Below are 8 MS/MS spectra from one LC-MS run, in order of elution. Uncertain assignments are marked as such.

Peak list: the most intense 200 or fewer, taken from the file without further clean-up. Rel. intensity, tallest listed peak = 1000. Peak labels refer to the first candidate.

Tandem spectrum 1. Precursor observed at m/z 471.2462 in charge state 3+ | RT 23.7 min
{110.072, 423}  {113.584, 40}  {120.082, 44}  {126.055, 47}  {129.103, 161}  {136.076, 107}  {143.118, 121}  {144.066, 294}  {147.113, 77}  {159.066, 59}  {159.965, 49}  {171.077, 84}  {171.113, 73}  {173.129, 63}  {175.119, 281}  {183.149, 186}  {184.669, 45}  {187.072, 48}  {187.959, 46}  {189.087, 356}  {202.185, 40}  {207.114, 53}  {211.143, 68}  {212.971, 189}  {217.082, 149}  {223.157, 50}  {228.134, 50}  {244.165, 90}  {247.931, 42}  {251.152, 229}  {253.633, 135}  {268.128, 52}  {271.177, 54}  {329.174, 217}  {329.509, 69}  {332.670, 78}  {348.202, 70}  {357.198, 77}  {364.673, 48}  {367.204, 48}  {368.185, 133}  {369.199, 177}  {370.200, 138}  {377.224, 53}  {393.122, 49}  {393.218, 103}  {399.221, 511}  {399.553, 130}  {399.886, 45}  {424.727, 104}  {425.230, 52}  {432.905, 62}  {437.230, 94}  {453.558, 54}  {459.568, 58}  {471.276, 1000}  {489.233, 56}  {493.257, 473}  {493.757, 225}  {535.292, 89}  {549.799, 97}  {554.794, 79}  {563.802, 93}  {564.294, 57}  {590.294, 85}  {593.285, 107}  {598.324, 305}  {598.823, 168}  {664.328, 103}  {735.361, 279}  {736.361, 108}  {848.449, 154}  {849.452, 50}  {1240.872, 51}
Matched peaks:
imm H: 110.072
y1: 175.119
internal-PL-CO: 183.149
a2: 189.087
internal-PL: 211.143
b2: 217.082
internal-LH-CO: 223.157
internal-LH: 251.152
y4 2+: 253.633
y6 2+: 332.670
internal-PLH: 348.202
y7 2+: 368.185
y3: 369.199
y11 3+: 399.221
y11 3+ M+1: 399.553
y11 3+ M+2: 399.886
y8 2+: 424.727
y8 2+ M+1: 425.230
y12 3+: 432.905
y4-NH3: 489.233
y9 2+: 493.257
y9 2+ M+1: 493.757
y10 2+: 549.799
y5: 593.285
y11 2+: 598.324
y11 2+ M+1: 598.823
y6: 664.328
y7: 735.361
y7 M+1: 736.361
y8: 848.449
y8 M+1: 849.452
Potential peptides:
#1 DTPLHLAASHGHR (very strong, 99%)
Modified residues: none | Specificity: one end was not made by the enzyme

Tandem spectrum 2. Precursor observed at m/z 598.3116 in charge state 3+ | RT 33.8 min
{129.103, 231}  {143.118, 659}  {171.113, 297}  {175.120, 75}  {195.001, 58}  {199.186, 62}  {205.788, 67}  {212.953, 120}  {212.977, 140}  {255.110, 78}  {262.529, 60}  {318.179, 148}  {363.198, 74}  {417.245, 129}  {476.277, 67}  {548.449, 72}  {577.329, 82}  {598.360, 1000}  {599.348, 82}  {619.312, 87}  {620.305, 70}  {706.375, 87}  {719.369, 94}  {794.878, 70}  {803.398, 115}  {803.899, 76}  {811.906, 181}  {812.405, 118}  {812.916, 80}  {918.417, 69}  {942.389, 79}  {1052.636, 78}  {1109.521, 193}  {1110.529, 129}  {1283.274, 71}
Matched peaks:
a2: 143.118
b2: 171.113
y1: 175.120
y3: 363.198
y4: 476.277
y5: 577.329
y10 2+: 619.312
y6: 706.375
y12 2+: 719.369
y14 2+: 811.906
y14 2+ M+1: 812.405
y9: 1109.521
y9 M+1: 1110.529
Potential peptides:
#1 AVANSLKSW[Oxidation]NETLTSR (moderate, 70%)
#2 none of these (very weak, 30%)

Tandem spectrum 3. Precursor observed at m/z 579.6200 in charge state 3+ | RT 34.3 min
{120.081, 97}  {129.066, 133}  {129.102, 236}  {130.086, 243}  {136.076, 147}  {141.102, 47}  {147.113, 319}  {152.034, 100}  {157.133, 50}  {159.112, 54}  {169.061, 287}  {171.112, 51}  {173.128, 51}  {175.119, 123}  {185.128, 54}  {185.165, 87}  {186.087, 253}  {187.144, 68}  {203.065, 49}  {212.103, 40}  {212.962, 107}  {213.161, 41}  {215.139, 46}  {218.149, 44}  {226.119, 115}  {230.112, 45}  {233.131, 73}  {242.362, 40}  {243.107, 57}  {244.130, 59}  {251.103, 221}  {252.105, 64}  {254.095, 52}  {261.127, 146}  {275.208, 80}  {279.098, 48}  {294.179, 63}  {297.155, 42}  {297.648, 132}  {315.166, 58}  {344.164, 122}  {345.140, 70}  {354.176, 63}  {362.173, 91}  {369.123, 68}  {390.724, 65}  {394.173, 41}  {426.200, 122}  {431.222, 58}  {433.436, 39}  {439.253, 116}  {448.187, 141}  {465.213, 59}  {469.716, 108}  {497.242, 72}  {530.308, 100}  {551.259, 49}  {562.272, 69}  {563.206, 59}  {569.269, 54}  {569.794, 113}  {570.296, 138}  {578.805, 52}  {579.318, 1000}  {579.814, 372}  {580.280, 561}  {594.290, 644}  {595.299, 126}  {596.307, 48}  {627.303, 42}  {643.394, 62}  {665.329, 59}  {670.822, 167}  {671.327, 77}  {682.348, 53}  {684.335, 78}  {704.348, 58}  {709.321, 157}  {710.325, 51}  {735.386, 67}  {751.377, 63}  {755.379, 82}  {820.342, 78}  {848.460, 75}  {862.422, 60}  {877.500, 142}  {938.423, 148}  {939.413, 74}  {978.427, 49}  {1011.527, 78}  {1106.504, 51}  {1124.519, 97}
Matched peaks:
y1-H2O: 129.102
y1-NH3: 130.086
y1: 147.113
b2-NH3: 169.061
b2: 186.087
internal-GSV-H2O: 226.119
b3: 243.107
internal-GSV: 244.130
y2: 275.208
y5 2+: 297.648
internal-GSVA: 315.166
internal-TQD: 345.140
y3: 426.200
internal-PAC[Trioxidation]K: 448.187
y8 2+: 469.716
y4: 497.242
y5: 594.290
b8-H2O: 682.348
y6: 709.321
y6 M+1: 710.325
y7-NH3: 820.342
y8: 938.423
y10-H2O: 1106.504
y10: 1124.519
Potential peptides:
#1 GQGSVALSVTQDPAC[Trioxidation]KK (strong, 90%)
Modified residues: trioxidation on C15

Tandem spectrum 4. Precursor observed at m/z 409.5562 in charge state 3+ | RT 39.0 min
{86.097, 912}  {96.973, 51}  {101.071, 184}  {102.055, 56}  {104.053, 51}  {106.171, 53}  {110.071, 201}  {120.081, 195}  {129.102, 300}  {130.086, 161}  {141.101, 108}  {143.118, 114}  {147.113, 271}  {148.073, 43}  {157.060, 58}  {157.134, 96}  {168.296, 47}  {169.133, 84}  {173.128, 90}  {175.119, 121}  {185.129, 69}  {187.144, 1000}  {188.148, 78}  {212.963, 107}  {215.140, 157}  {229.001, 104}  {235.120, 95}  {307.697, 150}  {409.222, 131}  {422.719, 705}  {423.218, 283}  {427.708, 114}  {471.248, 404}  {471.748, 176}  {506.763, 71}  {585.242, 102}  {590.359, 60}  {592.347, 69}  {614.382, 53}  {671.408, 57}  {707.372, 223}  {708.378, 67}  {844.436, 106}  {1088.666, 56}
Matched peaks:
imm L/I: 86.097
imm H: 110.071
imm F: 120.081
y1-H2O: 129.102
y1-NH3: 130.086
y1: 147.113
internal-LA-CO: 157.134
internal-LA: 185.129
a2: 187.144
a2 M+1: 188.148
b2: 215.140
internal-PH: 235.120
y7 2+: 422.719
y7 2+ M+1: 423.218
y8 2+: 471.248
y8 2+ M+1: 471.748
y9 2+: 506.763
y5: 592.347
y6: 707.372
y6 M+1: 708.378
y7: 844.436
Potential peptides:
#1 TLAPHDFANIK (very strong, 99%)
Modified residues: none | Specificity: one end was not made by the enzyme

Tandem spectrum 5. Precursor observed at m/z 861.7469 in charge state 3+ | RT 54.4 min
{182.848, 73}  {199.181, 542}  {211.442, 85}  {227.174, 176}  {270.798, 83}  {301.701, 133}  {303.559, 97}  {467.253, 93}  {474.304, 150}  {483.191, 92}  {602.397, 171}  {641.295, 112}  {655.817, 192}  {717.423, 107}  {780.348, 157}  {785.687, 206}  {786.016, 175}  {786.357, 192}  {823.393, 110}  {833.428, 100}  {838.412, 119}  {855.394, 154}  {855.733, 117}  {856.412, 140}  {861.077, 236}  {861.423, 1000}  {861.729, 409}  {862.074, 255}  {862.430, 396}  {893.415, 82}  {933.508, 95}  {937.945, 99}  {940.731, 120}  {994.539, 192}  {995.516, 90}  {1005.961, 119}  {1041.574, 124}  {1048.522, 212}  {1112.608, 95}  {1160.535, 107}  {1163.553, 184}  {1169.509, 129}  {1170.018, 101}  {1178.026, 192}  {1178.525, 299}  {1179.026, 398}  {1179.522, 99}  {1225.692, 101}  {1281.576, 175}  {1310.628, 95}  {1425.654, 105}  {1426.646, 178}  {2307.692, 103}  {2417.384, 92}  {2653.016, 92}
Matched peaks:
a2: 199.181
b2: 227.174
y5 2+: 301.701
y8 2+: 467.253
y4: 474.304
y5: 602.397
y11 2+: 655.817
y6: 717.423
y21 3+: 785.687
y21 3+ M+1: 786.016
y21 3+ M+2: 786.357
precursor-NH3 3+: 855.394
precursor-NH3 3+ M+1: 855.733
precursor 3+: 861.077
y15 2+: 893.415
y8: 933.508
y9: 1048.522
y10: 1163.553
y21-NH3 2+: 1169.509
y21-NH3 2+ M+1: 1170.018
y21 2+: 1178.026
y21 2+ M+1: 1178.525
y21 2+ M+2: 1179.026
y21 2+ M+3: 1179.522
y11: 1310.628
y12: 1425.654
y12 M+1: 1426.646
Potential peptides:
#1 IISNSGHSFNVDFDDTDDKSVLR via the M+2 peak (strong, 90%)
Modified residues: none

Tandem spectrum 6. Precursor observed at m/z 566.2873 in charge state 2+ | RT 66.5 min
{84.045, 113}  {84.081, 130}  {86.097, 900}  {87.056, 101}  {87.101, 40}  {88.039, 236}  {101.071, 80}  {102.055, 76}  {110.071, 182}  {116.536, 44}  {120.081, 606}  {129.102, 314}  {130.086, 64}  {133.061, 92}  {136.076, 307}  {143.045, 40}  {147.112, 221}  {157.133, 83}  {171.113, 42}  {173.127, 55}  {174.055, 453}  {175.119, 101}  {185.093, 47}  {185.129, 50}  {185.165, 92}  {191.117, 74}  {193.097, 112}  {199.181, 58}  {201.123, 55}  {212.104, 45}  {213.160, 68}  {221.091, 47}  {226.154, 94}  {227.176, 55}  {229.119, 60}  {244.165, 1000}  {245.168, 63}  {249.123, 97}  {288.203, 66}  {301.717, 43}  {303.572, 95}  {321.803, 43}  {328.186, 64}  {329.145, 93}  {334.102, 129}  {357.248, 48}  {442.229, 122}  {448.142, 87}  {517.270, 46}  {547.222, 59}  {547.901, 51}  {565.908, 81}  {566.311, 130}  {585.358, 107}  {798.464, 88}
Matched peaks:
imm K-NH3: 84.081
imm L/I: 86.097
imm N: 87.056
imm L/I M+1: 87.101
a1: 88.039
y1-H2O: 129.102
y1-NH3: 130.086
y1: 147.112
internal-LI-CO: 199.181
internal-DL-CO: 201.123
y2-H2O: 226.154
internal-LI: 227.176
internal-DL: 229.119
y2: 244.165
y2 M+1: 245.168
internal-VDL: 328.186
internal-NVD: 329.145
b2: 334.102
y3: 357.248
internal-NVDL: 442.229
b3: 448.142
y5: 585.358
y7: 798.464
Potential peptides:
#1 DW[Dioxidation]NVDLIPK (strong, 90%)
Modified residues: dioxidation on W2

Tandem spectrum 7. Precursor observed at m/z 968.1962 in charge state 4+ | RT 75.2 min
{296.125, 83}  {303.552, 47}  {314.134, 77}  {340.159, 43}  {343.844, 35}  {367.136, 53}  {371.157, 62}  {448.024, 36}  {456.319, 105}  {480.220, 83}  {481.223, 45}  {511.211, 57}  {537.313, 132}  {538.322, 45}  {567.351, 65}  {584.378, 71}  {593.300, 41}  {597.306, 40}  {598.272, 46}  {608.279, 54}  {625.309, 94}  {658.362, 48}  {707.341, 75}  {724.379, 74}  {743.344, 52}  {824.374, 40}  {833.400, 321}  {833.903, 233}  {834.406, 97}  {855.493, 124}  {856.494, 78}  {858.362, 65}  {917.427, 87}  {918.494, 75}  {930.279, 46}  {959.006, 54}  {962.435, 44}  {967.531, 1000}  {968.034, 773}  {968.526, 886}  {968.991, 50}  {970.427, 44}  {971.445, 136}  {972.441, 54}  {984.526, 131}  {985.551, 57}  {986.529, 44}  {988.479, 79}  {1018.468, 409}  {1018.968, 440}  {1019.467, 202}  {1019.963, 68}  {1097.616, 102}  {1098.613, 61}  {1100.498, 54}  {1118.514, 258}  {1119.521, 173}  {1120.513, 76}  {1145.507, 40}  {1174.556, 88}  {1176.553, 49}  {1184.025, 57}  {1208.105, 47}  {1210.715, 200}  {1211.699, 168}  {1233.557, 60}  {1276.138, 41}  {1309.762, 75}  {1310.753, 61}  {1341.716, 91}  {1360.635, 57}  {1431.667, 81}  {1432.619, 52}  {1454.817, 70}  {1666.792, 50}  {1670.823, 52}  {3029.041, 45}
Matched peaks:
internal-PDT-H2O: 296.125
internal-PDT: 314.134
internal-PASD: 371.157
y5: 658.362
y12-H2O 2+: 707.341
y14 2+: 833.400
y14 2+ M+1: 833.903
y14 2+ M+2: 834.406
b7: 858.362
b8: 971.445
b8 M+1: 972.441
y9: 988.479
y18 2+: 1018.468
y18 2+ M+1: 1018.968
y18 2+ M+2: 1019.467
y18 2+ M+3: 1019.963
b9-H2O: 1100.498
b9: 1118.514
b9 M+1: 1119.521
y10: 1174.556
y11: 1360.635
Potential peptides:
#1 TVEFHEDLFPDTAGC[Propionamide]VPASDPHAWWAGSDQQVQR via the M+2 peak (strong, 90%)
Modified residues: propionamide on C15

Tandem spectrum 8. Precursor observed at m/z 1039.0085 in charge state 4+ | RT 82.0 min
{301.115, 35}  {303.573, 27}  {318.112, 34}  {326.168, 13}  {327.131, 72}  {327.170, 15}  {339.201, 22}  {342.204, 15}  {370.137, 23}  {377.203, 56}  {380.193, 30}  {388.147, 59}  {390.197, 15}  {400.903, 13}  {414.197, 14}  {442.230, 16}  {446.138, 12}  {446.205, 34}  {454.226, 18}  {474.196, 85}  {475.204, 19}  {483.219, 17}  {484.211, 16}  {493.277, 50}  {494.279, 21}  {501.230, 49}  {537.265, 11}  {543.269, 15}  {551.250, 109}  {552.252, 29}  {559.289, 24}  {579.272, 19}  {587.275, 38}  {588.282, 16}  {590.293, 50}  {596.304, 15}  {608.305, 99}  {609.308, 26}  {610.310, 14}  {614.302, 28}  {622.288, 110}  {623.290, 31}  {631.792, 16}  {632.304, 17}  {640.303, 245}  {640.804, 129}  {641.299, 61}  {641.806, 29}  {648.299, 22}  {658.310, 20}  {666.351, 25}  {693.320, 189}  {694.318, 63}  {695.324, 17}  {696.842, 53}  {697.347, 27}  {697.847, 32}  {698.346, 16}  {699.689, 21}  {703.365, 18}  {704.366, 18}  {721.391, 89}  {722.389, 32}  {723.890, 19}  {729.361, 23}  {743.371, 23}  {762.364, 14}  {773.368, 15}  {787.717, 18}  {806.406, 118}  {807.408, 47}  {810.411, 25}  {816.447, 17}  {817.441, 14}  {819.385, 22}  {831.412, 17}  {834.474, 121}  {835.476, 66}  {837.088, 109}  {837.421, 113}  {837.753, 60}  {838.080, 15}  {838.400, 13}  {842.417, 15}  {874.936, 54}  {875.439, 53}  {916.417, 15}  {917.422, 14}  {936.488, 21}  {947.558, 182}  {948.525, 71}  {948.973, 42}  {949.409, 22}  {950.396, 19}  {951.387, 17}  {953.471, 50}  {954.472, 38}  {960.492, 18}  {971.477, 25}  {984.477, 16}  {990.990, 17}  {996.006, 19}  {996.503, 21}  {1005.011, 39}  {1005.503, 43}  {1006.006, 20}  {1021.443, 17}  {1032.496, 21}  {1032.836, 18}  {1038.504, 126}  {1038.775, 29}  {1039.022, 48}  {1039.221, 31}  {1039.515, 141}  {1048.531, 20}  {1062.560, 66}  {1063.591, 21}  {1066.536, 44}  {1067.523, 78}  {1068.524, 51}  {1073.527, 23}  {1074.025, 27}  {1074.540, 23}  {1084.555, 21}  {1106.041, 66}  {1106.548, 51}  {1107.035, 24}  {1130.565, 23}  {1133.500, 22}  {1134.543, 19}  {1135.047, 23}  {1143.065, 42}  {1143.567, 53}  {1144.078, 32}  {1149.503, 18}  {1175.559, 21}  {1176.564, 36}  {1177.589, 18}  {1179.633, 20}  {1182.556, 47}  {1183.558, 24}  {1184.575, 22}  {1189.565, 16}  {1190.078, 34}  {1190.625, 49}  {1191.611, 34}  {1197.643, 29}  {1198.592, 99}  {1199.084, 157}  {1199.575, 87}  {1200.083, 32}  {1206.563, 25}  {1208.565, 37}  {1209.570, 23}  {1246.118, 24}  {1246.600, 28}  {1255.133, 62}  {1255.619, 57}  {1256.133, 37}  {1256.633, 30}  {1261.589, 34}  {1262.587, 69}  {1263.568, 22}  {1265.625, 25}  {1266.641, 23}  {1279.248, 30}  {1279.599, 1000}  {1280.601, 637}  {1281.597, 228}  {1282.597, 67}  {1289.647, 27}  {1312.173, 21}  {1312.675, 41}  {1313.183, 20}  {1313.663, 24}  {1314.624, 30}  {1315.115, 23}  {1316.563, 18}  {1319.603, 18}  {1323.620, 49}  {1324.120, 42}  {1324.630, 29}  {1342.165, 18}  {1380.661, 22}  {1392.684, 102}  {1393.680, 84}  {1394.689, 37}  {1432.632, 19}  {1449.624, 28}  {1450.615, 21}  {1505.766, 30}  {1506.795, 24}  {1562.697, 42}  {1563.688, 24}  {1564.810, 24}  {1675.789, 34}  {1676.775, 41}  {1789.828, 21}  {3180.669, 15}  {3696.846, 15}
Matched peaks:
internal-DQG: 301.115
internal-LPD: 326.168
internal-PDN: 327.131
internal-PQL: 339.201
internal-LDI: 342.204
y3: 377.203
internal-PGPQ: 380.193
internal-SDGQ: 388.147
internal-IDQG: 414.197
internal-PQLD: 454.226
internal-PDNF: 474.196
internal-PDNF M+1: 475.204
b5-H2O: 484.211
internal-PGPQL: 493.277
internal-PGPQL M+1: 494.279
y4: 551.250
y4 M+1: 552.252
internal-PGPQLD: 608.305
internal-PGPQLD M+1: 609.308
internal-PGPQLD M+2: 610.310
y5: 622.288
y5 M+1: 623.290
y11-NH3 2+: 631.792
y11 2+: 640.303
y11 2+ M+1: 640.804
y6: 693.320
y6 M+1: 694.318
y6 M+2: 695.324
y12 2+: 696.842
y12 2+ M+1: 697.347
y12 2+ M+2: 697.847
y12 2+ M+3: 698.346
b7: 743.371
y7: 806.406
y7 M+1: 807.408
y8: 953.471
y8 M+1: 954.472
b9: 971.477
b18-H2O 2+: 990.990
precursor 4+: 1038.504
b10-H2O: 1066.536
y9: 1067.523
y9 M+1: 1068.524
b19 2+: 1073.527
b19 2+ M+1: 1074.025
b10: 1084.555
b11-H2O: 1179.633
y10: 1182.556
y10 M+1: 1183.558
y21-H2O 2+: 1190.078
b11: 1197.643
y11-H2O: 1261.589
y11-NH3: 1262.587
y22 2+: 1263.568
y11: 1279.599
y11 M+1: 1280.601
y11 M+2: 1281.597
y11 M+3: 1282.597
b12: 1312.675
b24-H2O 2+: 1314.624
b24-H2O 2+ M+1: 1315.115
b24 2+: 1323.620
b24 2+ M+1: 1324.120
b24 2+ M+2: 1324.630
y12: 1392.684
y12 M+1: 1393.680
y12 M+2: 1394.689
y13: 1505.766
Potential peptides:
#1 SYPGPQLDILIDQGKEDEFLSDGQLLPDNFIAAC[Propionamide]TEK via the M+2 peak (strong, 85%)
#2 SYPGPQLDILIDQGKEDEFLSDGQ[Deamidated]LLPDNFIAAC[Propionamide]TEK via the M+1 peak (very weak, 10%)
#3 SYPGPQLDILIDQ[Deamidated]GKEDEFLSDGQLLPDNFIAAC[Propionamide]TEK via the M+1 peak (very weak, 5%)
Deamidation and a 13C precursor both add about 1 Da.
Modified residues: propionamide on C34

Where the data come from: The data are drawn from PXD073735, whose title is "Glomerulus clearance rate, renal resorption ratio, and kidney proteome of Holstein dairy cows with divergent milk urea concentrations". The sample was sourced from Bos taurus. Conditions of this sample: strain: German Holstein; material: kidney cortex and medulla; medium: total mixed ration, 15% crude protein. The enzyme used for digestion was trypsin. Mass spectrometer used: Q Exactive HF.